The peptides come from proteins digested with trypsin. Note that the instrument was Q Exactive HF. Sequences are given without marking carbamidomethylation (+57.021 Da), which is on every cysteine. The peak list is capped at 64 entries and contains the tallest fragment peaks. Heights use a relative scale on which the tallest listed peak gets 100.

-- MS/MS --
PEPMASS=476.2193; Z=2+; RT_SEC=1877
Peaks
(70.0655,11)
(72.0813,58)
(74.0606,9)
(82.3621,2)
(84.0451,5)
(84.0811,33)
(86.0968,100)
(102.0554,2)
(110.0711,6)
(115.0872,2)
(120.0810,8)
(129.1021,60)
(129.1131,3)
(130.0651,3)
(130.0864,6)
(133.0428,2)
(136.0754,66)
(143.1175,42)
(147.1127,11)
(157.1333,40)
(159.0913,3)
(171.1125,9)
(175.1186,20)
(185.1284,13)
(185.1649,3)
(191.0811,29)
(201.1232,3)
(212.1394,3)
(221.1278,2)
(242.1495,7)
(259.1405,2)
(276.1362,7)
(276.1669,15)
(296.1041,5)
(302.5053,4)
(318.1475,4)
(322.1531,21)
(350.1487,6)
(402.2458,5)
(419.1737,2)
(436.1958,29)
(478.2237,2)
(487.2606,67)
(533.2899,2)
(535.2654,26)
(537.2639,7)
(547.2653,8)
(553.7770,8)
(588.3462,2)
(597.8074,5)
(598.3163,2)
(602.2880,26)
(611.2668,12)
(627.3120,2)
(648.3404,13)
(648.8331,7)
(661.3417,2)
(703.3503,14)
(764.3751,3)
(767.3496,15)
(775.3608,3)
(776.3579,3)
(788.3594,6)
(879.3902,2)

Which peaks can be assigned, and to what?
70.0655: Imm-P
74.0606: Imm-T
129.1131: Imm-R
136.0754: Imm-Y
159.0913: Imm-W
175.1186: y1
259.1405: y2-NH3
276.1669: y2
322.1531: a2
350.1487: b2
487.2606: y4
602.2880: y5
788.3594: y6

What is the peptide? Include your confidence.
YWDPNTR
Match confidence: 99%
Could also be: none close
Another precursor seems to contribute: AVM[+15.9949]KVDDIVCTR (3+, m/z 474.91): b2 171.1125, b3 318.1475, y3 436.1958, y4 535.2654, b7 775.3608